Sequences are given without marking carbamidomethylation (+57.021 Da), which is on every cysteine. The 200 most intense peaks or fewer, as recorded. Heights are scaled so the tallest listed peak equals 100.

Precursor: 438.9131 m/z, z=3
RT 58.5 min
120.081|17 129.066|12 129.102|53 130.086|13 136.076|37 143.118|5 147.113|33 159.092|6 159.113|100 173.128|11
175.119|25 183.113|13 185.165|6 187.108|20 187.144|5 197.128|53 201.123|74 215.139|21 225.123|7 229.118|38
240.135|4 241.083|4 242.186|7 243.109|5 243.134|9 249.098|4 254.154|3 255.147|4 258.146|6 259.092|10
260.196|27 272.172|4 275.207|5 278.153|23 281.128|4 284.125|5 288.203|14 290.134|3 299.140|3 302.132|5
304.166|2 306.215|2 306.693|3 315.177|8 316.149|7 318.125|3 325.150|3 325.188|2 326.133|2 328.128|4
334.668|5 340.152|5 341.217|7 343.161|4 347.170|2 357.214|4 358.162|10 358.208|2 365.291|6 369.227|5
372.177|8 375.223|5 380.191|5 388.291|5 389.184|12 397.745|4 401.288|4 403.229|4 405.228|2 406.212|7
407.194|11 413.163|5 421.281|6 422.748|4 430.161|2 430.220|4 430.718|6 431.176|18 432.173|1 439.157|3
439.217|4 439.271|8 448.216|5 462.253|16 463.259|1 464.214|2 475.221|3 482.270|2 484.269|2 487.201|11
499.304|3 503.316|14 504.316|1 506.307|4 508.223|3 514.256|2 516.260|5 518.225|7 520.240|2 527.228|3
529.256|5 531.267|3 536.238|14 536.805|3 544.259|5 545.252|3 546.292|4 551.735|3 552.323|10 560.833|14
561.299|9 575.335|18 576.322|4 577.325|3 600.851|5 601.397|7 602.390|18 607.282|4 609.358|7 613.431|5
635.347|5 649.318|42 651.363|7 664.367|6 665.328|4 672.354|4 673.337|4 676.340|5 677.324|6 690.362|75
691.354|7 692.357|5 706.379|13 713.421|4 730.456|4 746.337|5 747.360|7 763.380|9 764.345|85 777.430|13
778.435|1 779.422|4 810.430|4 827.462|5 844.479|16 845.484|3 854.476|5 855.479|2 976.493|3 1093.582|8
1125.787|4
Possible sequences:
1. EIDLNQVDLKK | highly likely, 90%
Modifications: none; Precursor mass error: -1.2 ppm; Matched intensity: 16%; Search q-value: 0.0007; Protein: Mesencephalic astrocyte-derived neurotrophic factor homolog (g.10244, A0A1B6GB35); Location: 124-134; Observed mass: 1313.717 Da
Fragment matches:
129.102 y1-H2O
130.086 y1-NH3
147.113 y1
215.139 a2
225.123 b2-H2O
243.134 b2
275.207 y2
340.152 b3-H2O
357.214 y6-NH3++
358.162 b3
358.208 y9+++
388.291 y3
422.748 y7++
503.316 y4
504.316 y4 M+1
536.805 y9++
602.390 y5
713.421 y6-NH3
730.456 y6
827.462 y7-NH3
844.479 y7
845.484 y7 M+1

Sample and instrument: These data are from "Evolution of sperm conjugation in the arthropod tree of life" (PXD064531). The sample: organism: Cuerna striata; material: spermatostyles (pooled from several males); extract: SDS-PAGE gel slice, in-gel tryptic digest; fraction: gel slice 4. Proteins were proteolysed with trypsin. Instrument = Orbitrap Fusion Lumos.